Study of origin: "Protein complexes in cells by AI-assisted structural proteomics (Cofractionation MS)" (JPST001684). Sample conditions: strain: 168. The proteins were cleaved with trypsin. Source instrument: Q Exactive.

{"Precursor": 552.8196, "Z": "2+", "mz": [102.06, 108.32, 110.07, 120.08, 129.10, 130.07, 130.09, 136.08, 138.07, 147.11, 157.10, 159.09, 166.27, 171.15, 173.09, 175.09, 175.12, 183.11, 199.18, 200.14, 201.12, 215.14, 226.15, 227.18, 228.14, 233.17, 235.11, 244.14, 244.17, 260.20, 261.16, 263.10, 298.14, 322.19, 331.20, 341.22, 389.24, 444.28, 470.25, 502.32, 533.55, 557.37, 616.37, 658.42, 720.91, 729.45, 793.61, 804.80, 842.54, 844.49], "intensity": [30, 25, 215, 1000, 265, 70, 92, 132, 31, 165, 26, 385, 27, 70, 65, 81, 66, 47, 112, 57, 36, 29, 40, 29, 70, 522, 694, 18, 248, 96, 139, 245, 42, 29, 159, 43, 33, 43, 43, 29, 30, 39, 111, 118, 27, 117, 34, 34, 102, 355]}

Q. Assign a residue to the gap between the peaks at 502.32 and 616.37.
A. Between the peaks lies a gap of 114.05, matching asparagine (N), for which the residue mass is 114.04.

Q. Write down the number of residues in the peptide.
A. 9 residues in total.

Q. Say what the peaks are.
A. 147.11: y(1), 260.20: y(2), 389.24: y(3), 502.32: y(4), 616.37: y(5), 729.45: y(6), 842.54: y(7), 263.10: b(2), 129.10: y(1)-H2O, 130.09: y(1)-NH3, 235.11: a(2), 199.18: internal LI-CO, 200.14: internal IN-CO, 227.18: internal LI, 228.14: internal IN, 233.17: internal FL-CO, 261.16: internal FL, 341.22: internal LIN, 102.06: immonium E, 120.08: immonium F

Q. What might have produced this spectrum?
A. {"DFLINIELK": "confident"}